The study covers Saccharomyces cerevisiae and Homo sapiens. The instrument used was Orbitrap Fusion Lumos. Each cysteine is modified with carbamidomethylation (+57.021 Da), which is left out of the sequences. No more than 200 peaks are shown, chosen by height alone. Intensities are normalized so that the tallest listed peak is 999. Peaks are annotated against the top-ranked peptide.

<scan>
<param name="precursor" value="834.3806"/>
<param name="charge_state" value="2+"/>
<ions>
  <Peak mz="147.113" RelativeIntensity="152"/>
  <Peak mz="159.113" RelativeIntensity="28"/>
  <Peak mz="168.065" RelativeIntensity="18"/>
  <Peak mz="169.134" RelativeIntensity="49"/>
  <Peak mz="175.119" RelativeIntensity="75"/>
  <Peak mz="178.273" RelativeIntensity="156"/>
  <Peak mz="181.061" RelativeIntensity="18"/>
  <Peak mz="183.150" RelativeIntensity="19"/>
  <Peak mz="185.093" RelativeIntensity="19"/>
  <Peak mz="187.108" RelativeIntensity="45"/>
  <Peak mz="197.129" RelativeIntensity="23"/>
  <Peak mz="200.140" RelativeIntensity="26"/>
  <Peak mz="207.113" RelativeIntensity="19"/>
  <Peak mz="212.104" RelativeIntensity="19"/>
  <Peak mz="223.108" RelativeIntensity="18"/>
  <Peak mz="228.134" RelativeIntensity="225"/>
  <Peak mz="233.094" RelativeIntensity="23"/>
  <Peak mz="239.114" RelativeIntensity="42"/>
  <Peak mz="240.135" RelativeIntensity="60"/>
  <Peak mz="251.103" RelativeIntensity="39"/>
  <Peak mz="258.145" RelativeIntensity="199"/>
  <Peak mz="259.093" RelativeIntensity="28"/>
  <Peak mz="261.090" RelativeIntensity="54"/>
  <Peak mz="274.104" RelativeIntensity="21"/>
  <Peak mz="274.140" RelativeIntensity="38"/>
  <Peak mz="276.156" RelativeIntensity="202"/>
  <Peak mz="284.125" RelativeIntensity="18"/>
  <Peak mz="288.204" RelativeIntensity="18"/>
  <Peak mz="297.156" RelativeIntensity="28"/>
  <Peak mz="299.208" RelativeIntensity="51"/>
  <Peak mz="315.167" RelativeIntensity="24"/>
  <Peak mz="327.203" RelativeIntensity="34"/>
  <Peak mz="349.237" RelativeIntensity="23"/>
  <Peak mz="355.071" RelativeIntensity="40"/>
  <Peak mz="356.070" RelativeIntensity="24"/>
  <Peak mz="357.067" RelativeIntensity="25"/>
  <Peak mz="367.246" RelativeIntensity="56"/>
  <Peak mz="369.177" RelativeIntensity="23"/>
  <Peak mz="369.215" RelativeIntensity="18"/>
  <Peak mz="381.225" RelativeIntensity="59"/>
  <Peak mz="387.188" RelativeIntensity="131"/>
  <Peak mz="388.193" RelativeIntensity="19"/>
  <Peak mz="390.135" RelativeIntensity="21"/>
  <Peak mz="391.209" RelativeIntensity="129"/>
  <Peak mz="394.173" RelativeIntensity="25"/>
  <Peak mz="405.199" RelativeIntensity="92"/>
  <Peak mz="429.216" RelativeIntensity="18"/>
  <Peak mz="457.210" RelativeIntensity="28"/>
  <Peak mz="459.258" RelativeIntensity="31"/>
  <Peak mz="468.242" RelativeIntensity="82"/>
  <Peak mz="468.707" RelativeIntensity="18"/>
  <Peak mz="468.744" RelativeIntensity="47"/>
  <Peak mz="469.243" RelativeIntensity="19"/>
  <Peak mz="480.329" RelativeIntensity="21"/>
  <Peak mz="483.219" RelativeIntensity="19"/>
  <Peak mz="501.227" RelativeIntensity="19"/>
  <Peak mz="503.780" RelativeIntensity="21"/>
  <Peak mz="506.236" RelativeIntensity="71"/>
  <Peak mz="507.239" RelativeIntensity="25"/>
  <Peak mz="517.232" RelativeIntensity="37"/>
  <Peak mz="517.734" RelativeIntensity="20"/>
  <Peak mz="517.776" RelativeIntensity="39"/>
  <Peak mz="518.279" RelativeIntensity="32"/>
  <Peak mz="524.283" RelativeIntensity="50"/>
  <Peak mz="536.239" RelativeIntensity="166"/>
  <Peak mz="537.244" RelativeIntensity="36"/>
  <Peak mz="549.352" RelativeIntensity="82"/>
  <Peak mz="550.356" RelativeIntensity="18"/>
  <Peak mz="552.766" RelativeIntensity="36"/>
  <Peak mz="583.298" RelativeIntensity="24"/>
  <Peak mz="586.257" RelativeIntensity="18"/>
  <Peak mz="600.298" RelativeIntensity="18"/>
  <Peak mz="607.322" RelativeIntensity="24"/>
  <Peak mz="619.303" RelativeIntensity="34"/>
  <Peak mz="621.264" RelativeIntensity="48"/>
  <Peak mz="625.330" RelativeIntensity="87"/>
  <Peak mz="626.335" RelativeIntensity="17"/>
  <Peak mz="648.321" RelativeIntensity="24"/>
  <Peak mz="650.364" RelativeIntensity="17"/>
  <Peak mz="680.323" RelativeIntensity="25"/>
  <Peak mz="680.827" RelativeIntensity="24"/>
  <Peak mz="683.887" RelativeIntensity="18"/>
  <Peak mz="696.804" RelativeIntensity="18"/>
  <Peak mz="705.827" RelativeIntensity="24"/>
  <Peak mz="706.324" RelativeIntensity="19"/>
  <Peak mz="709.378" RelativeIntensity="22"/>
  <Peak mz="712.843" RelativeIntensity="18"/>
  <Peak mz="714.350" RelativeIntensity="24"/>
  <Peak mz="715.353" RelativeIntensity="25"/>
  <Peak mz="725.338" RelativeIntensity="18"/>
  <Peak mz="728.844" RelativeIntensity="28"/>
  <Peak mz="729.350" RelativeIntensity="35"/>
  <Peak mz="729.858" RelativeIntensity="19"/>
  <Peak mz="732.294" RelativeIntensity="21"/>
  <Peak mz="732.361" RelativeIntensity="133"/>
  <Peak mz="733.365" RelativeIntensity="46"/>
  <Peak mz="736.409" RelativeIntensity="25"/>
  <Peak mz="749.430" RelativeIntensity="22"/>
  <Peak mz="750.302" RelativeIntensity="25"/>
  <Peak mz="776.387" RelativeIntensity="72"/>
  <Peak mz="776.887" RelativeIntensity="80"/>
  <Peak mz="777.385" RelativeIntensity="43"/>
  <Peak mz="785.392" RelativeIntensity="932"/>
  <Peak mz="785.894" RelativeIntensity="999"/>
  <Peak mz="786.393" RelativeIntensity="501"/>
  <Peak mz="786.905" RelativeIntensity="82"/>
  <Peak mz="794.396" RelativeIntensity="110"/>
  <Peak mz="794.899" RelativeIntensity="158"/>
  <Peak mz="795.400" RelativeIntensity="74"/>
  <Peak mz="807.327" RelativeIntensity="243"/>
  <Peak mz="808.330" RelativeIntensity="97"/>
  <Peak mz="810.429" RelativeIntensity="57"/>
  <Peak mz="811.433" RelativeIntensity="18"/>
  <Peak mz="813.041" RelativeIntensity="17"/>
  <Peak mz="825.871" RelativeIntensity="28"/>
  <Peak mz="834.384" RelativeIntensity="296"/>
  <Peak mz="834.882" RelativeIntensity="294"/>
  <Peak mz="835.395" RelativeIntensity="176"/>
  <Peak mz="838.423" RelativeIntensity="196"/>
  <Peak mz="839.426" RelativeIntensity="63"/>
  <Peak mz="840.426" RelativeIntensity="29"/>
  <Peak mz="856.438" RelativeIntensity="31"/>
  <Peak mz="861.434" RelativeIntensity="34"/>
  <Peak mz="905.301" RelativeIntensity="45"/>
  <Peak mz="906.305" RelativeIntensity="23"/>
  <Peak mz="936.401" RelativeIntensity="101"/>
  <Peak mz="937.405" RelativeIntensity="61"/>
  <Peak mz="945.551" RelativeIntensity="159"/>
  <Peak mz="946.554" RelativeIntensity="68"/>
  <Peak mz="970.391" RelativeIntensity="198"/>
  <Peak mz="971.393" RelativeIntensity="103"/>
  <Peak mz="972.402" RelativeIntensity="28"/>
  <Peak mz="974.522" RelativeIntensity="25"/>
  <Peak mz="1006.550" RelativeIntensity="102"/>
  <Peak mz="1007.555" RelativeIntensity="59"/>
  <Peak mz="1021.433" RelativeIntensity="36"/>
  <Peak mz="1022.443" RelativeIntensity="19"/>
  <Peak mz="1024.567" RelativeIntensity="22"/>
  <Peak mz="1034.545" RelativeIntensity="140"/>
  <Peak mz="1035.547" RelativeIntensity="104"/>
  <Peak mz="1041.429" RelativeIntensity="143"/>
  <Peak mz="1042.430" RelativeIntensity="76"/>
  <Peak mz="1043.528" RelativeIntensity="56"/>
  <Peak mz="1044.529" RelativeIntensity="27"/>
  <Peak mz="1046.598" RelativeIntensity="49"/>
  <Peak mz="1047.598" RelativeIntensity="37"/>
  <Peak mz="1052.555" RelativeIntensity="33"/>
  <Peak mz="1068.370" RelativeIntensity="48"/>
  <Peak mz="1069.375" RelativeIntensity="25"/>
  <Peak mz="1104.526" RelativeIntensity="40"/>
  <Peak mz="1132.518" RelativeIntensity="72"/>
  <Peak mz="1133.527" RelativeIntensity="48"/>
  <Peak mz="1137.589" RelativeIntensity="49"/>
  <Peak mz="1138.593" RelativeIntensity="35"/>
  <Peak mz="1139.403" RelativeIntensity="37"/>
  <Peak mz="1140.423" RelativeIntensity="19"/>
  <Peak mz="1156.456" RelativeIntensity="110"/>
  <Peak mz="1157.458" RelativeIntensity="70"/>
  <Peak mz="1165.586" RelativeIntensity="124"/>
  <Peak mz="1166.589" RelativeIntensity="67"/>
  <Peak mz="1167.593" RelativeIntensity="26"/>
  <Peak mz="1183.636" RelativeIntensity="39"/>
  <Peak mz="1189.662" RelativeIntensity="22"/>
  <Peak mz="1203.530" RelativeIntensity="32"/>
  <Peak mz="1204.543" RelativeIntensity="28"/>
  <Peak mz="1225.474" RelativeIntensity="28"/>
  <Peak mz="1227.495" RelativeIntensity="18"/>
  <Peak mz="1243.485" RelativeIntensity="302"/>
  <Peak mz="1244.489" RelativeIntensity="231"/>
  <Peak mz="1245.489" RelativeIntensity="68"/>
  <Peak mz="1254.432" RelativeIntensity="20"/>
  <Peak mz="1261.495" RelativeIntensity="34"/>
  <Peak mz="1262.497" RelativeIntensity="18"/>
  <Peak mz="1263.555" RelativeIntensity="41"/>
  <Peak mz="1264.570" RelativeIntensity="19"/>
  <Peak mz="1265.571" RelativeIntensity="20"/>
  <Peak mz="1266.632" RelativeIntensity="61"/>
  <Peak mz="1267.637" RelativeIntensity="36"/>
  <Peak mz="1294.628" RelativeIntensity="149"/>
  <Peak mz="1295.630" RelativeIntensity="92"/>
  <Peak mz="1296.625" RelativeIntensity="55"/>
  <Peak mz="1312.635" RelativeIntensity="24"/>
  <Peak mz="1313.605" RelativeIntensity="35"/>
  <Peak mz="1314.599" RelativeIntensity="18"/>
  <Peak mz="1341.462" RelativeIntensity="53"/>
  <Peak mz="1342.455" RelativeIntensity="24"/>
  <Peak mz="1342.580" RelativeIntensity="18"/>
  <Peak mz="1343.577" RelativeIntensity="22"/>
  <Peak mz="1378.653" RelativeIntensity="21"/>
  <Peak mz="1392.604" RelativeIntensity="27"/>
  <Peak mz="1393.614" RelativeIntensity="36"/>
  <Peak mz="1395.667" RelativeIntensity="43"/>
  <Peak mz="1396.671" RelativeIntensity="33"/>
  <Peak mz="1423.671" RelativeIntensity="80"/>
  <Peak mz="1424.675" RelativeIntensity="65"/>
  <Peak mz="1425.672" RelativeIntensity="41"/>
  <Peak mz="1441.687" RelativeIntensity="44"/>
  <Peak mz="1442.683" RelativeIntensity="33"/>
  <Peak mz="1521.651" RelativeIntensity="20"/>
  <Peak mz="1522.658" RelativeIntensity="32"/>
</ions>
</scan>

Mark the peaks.
y1 147.11
y2 276.16
y3 405.20
y4 536.24
y6 732.36
y8 1021.43
b3 367.25
b4 480.33
b7 936.40
b7 2+ 468.71
b8 2+ 517.23
b9 1132.52
b10 1263.56
b11 1392.60
b11 2+ 696.80
b12 1521.65
y2-H2O 258.15
y3-H2O 387.19
y6-H2O 714.35
y10-H3PO4 1203.53
y11-H3PO4 2+ 680.32
y12-H3PO4 2+ 728.84
b3-H2O 349.24
b5-H3PO4 549.35
b6-H3PO4 709.38
b7-H3PO4 838.42
b8-H3PO4 2+ 468.24
b9-H3PO4 1034.55
b9-H3PO4 2+ 517.78
b10-H3PO4 1165.59
b10-H3PO4 2+ 583.30
b11-H3PO4 1294.63
b12-H3PO4 1423.67
a2 183.15
a9 1104.53
prec-H3PO4 2+ 785.39
prec-NH3 2+ 825.87
prec 2+ 834.38
internal PV-CO 169.13
internal PV 197.13
internal ME-CO 233.09
internal EE 259.09
internal ME 261.09
internal MEE 390.14
internal EPVM 457.21
internal PVMEE 586.26
y3-H2O 13C 388.19
b8-H3PO4 2+ 13C 468.74
b8-H3PO4 2+ 13C2 469.24
b8 2+ 13C 517.73
b9-H3PO4 2+ 13C 518.28
y4 13C 537.24
b5-H3PO4 13C 550.36
y11-H3PO4 2+ 13C 680.83
y12-H3PO4 2+ 13C 729.35
y12-H3PO4 2+ 13C2 729.86
y6 13C 733.37
prec-H3PO4 2+ 13C 785.89
prec-H3PO4 2+ 13C2 786.39
prec-H3PO4 2+ 13C3 786.91
prec 2+ 13C 834.88
prec 2+ 13C2 835.40
b7-H3PO4 13C 839.43
b7-H3PO4 13C2 840.43
b7 13C 937.41
y8 13C 1022.44
b9-H3PO4 13C 1035.55
b9 13C 1133.53
b10-H3PO4 13C 1166.59
b10-H3PO4 13C2 1167.59
y10-H3PO4 13C 1204.54
b10 13C 1264.57
b10 13C2 1265.57
b11-H3PO4 13C 1295.63
b11-H3PO4 13C2 1296.63
b11 13C 1393.61
b12-H3PO4 13C 1424.68
b12-H3PO4 13C2 1425.67
b12 13C 1522.66

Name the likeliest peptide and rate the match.
LPRLS(+79.97)CEPVMEEK
ID confidence: 0.99
Other contenders: none